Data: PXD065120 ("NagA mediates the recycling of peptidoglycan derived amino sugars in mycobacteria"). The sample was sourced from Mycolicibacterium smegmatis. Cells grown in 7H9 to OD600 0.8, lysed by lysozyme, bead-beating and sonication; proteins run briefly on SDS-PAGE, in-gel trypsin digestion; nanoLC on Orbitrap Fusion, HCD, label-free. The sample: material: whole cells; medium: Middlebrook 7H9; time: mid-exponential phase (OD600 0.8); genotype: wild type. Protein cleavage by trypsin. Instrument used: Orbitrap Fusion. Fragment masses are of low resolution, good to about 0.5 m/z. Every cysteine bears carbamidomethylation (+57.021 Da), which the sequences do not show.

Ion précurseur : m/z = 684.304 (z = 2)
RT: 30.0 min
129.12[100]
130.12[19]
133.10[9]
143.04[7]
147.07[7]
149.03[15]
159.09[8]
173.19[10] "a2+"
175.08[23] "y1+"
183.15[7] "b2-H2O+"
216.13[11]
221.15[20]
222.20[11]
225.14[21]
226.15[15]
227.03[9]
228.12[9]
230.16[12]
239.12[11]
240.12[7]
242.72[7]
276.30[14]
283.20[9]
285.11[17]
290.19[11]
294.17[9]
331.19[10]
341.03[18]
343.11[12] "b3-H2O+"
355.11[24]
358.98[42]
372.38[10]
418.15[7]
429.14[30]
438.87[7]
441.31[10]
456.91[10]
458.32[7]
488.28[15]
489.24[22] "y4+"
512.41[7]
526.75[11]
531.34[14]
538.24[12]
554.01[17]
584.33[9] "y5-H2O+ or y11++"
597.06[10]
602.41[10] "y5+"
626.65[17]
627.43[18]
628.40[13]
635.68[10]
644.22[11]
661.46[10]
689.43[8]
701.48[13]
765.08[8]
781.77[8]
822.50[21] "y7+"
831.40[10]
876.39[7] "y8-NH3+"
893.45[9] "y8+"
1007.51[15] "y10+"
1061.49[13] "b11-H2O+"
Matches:
1) EACGGAGYLAENR - 0.99
PTMs: only the fixed ones; Monoisotopic mass: 1366.5936 Da; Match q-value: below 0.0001; Protein's organism: Mycolicibacterium smegmatis; Precursor neutral mass: 1366.593 Da; Residues the ladder does not order: E1-C3, G7-Y8, A10-N12